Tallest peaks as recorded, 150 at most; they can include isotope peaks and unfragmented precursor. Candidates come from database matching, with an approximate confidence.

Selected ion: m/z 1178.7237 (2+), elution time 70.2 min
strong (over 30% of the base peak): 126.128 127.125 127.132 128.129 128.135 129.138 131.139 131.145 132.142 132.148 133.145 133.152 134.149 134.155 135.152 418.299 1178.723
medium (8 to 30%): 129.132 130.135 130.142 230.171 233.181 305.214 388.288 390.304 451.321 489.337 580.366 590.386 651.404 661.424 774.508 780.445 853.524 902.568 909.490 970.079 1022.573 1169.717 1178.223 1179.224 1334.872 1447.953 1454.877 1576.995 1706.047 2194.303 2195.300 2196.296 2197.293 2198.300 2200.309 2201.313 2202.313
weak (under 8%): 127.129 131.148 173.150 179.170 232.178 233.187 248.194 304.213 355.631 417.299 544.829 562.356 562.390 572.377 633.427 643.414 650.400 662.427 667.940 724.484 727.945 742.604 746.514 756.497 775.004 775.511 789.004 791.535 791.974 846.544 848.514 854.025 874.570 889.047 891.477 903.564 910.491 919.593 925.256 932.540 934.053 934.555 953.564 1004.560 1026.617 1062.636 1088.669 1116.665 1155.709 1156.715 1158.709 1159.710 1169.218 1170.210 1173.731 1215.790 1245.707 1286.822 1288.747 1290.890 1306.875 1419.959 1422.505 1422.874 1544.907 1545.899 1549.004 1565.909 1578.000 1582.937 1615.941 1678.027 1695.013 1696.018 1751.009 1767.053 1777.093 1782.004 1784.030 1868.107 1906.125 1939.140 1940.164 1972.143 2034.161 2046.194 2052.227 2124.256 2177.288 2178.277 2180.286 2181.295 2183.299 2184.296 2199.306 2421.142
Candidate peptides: {"(tmtpro)-LATALQK(tmtpro)LEEAEK(tmtpro)": "99%"}
Elemental formula: C87[13C]21H185N19[15N]6O31
Precursor mass error: +5.7 ppm
Bond coverage: 12 of 12
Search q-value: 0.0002
Stretches of unproven order: none
Ion assignments:
precursor²⁺	1178.723
reporter	134.155
reporter	131.139
reporter	133.145
reporter	131.145
reporter	132.148
reporter	134.149
reporter	133.152
reporter	135.152
reporter	126.128
reporter	128.129
reporter	129.138
reporter	128.135
reporter	127.132
reporter	132.142
b(1)	418.299
reporter	127.125
reporter	130.142
reporter	129.132
b(4)	661.424
y(1)	451.321
y(3)	651.404
b(5)	774.508
tag ion	305.214
precursor²⁺ isotope	1179.224
b(2)	489.337
y(5)	909.490
b(6)	902.568
b(3)	590.386
reporter	130.135
precursor-H2O²⁺	1169.717
y(4)	780.445
b(7)	1334.872
y(2)	580.366
a(1)	390.304
y(6)	1022.573
y(7)	1454.877
y(12)²⁺	970.079
b(8)	1447.953
b(10)²⁺	853.524
b(9)	1576.995
b(10)	1706.047
b(12)	1906.125
y(9)²⁺	848.514
b(11)	1777.093
y(12)	1939.140
y(8)	1582.937
y(11)²⁺	934.555
b(7)²⁺	667.940
precursor-H2O²⁺ isotope	1170.210
b(4)-H2O	643.414
y(10)	1767.053
y(11)	1868.107
a(7)	1306.875
y(8)-NH3	1565.909
b(9)²⁺	789.004
y(5)-H2O	891.477
a(5)	746.514
y(9)	1696.018
a(3)	562.390
b(8)²⁺	724.484
reporter	131.148
b(9) isotope	1578.000
b(5) isotope	775.511
a(8)	1419.959
y(6)-H2O	1004.560
b(12)²⁺	953.564
a(4)	633.427
y(8)²⁺	791.974
y(2)-H2O	562.356
b(10)²⁺ isotope	854.025
b(3)-H2O	572.377
reporter	127.129
b(11)²⁺	889.047
y(5) isotope	910.491
b(5)-H2O	756.497
b(6) isotope	903.564
y(7)²⁺	727.945
a(9)	1549.004
b(4) isotope	662.427
a(6)	874.570

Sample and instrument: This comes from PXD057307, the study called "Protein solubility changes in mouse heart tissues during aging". Derived from Mus musculus. Conditions of this sample: material: heart tissue; fraction: 31. Proteolysis was carried out with trypsin. These are HCD spectra acquired on Q Exactive HF.